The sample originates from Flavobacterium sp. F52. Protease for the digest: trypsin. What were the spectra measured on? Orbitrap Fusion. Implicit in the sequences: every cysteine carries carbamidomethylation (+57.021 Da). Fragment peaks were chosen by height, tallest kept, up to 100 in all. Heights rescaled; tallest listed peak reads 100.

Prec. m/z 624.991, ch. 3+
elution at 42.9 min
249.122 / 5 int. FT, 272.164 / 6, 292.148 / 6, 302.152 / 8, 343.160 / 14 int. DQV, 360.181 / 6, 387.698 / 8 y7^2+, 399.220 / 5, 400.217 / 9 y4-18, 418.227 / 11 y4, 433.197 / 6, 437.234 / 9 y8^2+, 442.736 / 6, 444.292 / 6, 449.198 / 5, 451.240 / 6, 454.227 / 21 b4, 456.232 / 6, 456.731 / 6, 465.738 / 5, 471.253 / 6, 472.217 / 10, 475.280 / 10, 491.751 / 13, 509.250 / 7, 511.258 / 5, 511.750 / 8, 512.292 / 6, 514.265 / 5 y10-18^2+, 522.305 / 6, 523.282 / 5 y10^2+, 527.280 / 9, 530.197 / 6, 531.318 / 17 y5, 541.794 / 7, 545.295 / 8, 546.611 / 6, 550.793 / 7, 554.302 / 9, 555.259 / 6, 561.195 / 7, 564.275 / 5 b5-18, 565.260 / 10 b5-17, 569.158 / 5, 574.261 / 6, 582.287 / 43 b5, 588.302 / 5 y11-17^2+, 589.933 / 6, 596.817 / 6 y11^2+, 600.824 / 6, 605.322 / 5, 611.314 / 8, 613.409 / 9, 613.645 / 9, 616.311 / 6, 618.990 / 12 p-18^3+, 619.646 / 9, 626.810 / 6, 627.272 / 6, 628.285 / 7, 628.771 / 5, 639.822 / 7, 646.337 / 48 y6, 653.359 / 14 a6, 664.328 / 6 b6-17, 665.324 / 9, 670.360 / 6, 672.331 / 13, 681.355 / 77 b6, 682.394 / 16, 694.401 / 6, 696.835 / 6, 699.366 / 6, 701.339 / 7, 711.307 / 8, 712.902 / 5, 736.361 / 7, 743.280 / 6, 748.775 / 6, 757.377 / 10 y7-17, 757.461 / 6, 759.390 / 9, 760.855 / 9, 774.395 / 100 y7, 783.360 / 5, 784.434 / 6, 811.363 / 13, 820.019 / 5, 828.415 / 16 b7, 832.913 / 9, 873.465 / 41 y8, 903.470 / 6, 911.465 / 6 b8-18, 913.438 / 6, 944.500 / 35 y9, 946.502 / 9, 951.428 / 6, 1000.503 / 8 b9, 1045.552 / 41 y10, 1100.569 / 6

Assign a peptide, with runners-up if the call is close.
PIQDQVFTAVQDIAEAK
Match confidence: near certain, 99%